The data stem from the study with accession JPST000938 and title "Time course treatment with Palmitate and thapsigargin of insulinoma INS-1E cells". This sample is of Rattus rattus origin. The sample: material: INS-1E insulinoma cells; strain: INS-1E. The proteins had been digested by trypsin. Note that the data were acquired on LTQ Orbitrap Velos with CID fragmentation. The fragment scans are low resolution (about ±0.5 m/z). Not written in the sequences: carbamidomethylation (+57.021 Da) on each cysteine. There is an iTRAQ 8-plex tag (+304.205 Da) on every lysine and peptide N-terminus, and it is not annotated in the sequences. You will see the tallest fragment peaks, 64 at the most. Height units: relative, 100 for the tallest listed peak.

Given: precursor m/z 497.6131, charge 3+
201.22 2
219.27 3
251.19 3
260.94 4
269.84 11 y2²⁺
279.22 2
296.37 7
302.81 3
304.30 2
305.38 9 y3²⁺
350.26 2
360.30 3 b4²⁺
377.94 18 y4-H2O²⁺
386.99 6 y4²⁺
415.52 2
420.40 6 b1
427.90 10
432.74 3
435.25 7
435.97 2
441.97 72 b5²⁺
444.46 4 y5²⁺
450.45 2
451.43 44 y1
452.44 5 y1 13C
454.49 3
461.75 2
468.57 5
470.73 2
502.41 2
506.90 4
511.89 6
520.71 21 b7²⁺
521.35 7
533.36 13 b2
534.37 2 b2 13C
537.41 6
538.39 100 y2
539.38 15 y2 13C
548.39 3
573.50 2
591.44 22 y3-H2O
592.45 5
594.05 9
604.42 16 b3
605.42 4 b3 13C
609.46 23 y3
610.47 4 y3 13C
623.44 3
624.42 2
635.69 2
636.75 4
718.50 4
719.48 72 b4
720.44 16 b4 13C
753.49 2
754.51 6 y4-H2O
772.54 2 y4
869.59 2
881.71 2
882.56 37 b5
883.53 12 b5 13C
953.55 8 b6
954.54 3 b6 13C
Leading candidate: DLADYASK
Posterior probability: 99%
Chemical formula: C52[13C]14H107N15[15N]2O21
Calculated mass: 1489.8238 Da
Precursor error: -4.2 ppm
Bonds covered: 7 of 7
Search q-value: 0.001
Order not shown by the fragments: none